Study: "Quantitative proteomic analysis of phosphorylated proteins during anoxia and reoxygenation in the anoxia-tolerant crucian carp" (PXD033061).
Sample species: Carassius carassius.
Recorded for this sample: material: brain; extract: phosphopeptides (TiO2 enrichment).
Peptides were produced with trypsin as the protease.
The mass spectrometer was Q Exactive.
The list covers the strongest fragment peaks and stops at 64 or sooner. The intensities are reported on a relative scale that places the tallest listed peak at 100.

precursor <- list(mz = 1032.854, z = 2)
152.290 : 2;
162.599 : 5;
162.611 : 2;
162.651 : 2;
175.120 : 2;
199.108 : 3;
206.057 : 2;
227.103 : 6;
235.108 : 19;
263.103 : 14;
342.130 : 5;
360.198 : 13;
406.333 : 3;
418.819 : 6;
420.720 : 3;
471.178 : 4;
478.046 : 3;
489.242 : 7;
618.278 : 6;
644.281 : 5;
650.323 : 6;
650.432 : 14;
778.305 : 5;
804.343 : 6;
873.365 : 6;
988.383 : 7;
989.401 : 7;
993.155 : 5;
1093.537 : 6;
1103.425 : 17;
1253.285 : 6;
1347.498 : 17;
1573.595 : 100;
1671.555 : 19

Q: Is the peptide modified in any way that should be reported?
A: Yes. On the peptide: phosphorylation on S10.

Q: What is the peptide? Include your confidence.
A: DFMPEDEDDS[+79.9663]GEEEGQR
Reliability: 99%

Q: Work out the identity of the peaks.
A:
* 1573.595 = y14-H3PO4
* 235.108 = a2
* 1671.555 = y14
* 1103.425 = y10-H3PO4
* 1347.498 = y12-H3PO4
* 263.103 = b2
* 360.198 = y3
* 988.383 = y9-H3PO4
* 489.242 = y4
* 227.103 = int. PE
* 618.278 = y5
* 804.343 = y7
* 873.365 = y8-H3PO4
* 342.130 = int. PED
* 199.108 = int. PE-CO
* 175.120 = y1

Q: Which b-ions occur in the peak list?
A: b2.

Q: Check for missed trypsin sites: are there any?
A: No.